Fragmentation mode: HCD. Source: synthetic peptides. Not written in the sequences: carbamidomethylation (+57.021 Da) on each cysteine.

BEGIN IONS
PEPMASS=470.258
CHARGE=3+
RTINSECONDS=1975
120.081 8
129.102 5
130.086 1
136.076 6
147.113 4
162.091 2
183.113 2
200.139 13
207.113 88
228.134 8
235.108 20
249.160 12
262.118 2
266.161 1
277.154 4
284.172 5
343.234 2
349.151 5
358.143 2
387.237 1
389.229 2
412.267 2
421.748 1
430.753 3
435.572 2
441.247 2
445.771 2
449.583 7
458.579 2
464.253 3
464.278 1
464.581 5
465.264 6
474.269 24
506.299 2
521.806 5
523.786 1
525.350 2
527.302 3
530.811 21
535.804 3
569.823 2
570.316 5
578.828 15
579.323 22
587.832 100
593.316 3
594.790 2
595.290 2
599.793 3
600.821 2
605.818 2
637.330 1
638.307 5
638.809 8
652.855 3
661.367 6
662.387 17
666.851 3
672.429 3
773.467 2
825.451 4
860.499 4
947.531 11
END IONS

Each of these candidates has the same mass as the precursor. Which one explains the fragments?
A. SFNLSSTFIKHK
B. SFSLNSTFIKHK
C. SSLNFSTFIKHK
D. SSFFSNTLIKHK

Option A, SFNLSSTFIKHK.

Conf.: 0.99
Peak labels: y10++ (587.832) | a2 (207.113) | y8++ (474.269) | y10-NH3++ (579.323) | y9++ (530.811) | b2 (235.108) | y10-H2O++ (578.828) | int. NL-CO (200.139) | y8 (947.531) | int. NL (228.134) | immonium F (120.081) | y11++ (661.367) | y8-H2O++ (465.264) | y1-H2O (129.102) | b3 (349.151) | y2 (284.172) | y9-H2O++ (521.806) | precursor-NH3+++ (464.581) | y7 (860.499) | y1 (147.113) | y7++ (430.753) | y11-NH3++ (652.855) | precursor-H2O+++ (464.253) | y11+++ (441.247) | y3 (412.267) | y4 (525.350) | y6 (773.467) | int. FN (262.118) | y2-H2O (266.161) | y1-NH3 (130.086) | y6++ (387.237) | y7-H2O++ (421.748)